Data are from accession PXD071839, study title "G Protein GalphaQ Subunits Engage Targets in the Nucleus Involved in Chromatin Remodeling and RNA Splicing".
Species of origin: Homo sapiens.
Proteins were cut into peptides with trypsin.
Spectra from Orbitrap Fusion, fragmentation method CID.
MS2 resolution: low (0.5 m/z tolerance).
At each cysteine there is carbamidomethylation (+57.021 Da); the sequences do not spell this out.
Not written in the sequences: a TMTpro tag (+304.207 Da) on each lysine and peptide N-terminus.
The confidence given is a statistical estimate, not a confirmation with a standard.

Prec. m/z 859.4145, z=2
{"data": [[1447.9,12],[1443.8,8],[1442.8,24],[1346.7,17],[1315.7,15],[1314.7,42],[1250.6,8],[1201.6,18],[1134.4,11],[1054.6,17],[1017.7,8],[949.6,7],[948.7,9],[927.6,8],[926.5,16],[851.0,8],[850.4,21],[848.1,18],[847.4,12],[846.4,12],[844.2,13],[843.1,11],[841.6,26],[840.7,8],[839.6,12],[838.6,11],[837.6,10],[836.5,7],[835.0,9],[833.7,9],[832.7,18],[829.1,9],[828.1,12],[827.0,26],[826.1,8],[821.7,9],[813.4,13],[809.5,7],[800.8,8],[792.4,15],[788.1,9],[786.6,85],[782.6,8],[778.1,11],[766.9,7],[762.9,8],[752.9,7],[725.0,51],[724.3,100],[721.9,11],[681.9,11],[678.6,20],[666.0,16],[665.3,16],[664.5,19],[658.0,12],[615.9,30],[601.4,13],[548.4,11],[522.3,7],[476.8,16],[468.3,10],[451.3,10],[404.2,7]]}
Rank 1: YCGQLQM[+15.9949]IQEQ (confidence 99%)
Chemical formula: C66[13C]7H117N17[15N]2O24S2 | Monoisotopic mass: 1716.8136 Da | Error: +0.5 ppm | Intensity explained: 21% | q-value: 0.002 | Organism: Homo sapiens | Observed mass: 1716.814 Da | Cleavage: one end was not made by the enzyme | Order not shown by the fragments: C2-Q4, E10-Q11
Peak annotations: y3 at 404.2 | b1 at 468.3 | y6 at 792.4 | b4 at 813.4 | parent-H2O++ at 850.4 | b5 at 926.5 | b5 M+1 at 927.6 | b6 at 1054.6 | b7 at 1201.6 | y10 at 1250.6 | b8 at 1314.7 | b8 M+1 at 1315.7 | b9 at 1442.8 | b9 M+1 at 1443.8